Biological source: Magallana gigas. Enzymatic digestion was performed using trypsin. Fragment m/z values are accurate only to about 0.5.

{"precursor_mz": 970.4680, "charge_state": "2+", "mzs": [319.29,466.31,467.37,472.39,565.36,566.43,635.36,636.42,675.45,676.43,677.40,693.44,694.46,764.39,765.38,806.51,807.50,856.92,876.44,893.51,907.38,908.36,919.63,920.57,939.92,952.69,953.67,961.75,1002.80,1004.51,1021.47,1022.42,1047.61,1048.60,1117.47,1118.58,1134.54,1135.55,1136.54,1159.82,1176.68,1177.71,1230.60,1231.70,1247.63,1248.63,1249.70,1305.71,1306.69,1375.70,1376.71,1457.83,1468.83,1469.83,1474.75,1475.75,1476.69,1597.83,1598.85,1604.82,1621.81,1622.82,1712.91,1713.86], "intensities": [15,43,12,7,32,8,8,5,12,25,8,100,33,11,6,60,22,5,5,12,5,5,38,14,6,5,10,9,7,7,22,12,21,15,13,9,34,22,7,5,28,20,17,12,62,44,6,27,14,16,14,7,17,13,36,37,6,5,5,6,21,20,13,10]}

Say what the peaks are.
319.29 (y3); 466.31 (y4); 565.36 (y5); 693.44 (y6); 806.51 (y7); 919.63 (y8); 1047.61 (y9); 1176.68 (y10); 1305.71 (y11); 1468.83 (y12); 1597.83 (y13); 1712.91 (y14); 856.92 (y14^2); 472.39 (b4); 635.36 (b5); 764.39 (b6); 893.51 (b7); 1021.47 (b8); 1134.54 (b9); 1247.63 (b10); 1375.70 (b11); 1474.75 (b12); 1621.81 (b13); 675.45 (y6-H2O); 676.43 (y6-NH3); 876.44 (b7-NH3); 1004.51 (b8-NH3); 1117.47 (b9-NH3); 1230.60 (b10-NH3); 1457.83 (b12-NH3); 1604.82 (b13-NH3); 961.75 (p-H2O^2); 467.37 (y4 isotope); 566.43 (y5 isotope); 677.40 (y6-NH3 isotope); 694.46 (y6 isotope); 765.38 (b6 isotope); 807.50 (y7 isotope); 920.57 (y8 isotope); 1022.42 (b8 isotope); 1048.60 (y9 isotope); 1118.58 (b9-NH3 isotope); 1135.55 (b9 isotope); 1177.71 (y10 isotope); 1231.70 (b10-NH3 isotope); 1248.63 (b10 isotope); 1306.69 (y11 isotope); 1376.71 (b11 isotope); 1469.83 (y12 isotope); 1475.75 (b12 isotope); 1598.85 (y13 isotope); 1622.82 (b13 isotope); 1713.86 (y14 isotope)

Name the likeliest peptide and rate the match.
NIDEYEEQLIQVFGDK [99%]

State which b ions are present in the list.
b4, b5, b6, b7, b8, b9, b10, b11, b12 and b13.

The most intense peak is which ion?
m/z 693.44 is labelled y6, which refers to the last 6 residues (QVFGDK), charge 1+.

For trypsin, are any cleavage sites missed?
Zero.